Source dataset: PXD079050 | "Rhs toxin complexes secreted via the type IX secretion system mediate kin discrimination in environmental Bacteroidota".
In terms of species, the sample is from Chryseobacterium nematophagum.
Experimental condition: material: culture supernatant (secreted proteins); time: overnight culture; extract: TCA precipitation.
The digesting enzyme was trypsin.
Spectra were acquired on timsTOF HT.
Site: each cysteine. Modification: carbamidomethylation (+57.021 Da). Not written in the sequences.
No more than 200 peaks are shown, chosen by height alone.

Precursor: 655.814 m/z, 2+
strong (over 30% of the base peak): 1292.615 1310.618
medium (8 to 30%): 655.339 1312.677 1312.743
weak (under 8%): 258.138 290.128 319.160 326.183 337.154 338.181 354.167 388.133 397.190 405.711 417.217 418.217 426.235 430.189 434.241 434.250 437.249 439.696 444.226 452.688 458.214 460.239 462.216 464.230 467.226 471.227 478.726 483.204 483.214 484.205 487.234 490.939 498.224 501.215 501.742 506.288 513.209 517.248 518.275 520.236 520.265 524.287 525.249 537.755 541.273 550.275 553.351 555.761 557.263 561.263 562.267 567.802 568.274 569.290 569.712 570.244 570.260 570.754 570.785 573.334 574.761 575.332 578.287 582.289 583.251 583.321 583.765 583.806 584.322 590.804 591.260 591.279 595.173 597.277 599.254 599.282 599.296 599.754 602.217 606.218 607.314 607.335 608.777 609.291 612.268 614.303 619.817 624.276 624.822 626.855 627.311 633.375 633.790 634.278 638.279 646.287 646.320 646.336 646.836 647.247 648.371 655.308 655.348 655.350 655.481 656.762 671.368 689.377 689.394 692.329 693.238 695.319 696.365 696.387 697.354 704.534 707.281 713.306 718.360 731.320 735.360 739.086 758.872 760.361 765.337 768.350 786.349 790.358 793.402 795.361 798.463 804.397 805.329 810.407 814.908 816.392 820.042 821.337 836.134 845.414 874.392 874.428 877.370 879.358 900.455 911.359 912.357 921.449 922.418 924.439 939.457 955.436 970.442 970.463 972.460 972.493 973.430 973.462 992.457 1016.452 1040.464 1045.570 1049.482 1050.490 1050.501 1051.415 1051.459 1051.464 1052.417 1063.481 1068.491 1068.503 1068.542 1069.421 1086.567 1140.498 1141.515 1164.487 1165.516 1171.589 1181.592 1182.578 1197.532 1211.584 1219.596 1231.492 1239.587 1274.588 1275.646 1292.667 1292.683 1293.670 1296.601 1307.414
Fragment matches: 338.181 -> y2 +YR; 467.226 -> y3 +Q(deam); 568.274 -> y4 +T; 696.365 -> y5 +K; 810.407 -> y6 +N; 405.711 -> y6^2; 939.457 -> y7 +E; 1068.491 -> y8 +E; 1181.592 -> y9 +I; 501.215 -> b4; 973.430 -> b8; 487.234 -> b8^2; 397.190 -> y6-NH3^2; 921.449 -> y7-H2O; 922.418 -> y7-NH3; 1050.490 -> y8-H2O; 1051.464 -> y8-NH3; 582.289 -> y9-H2O^2; 354.167 -> b3-H2O; 483.204 -> b4-H2O; 955.436 -> b8-H2O; 1310.618 -> p
First choice: EIEENKTQ(deam)YR, 0.98
Modifications: deamidation on Q8
Share of listed intensity explained: 39%
From protein: Ribosome-binding factor A (rbfA, A0A3M7TGP9)
Position in protein: 66-75
Organism: Chryseobacterium nematophagum
Residues whose order the peaks leave open: Y9-R10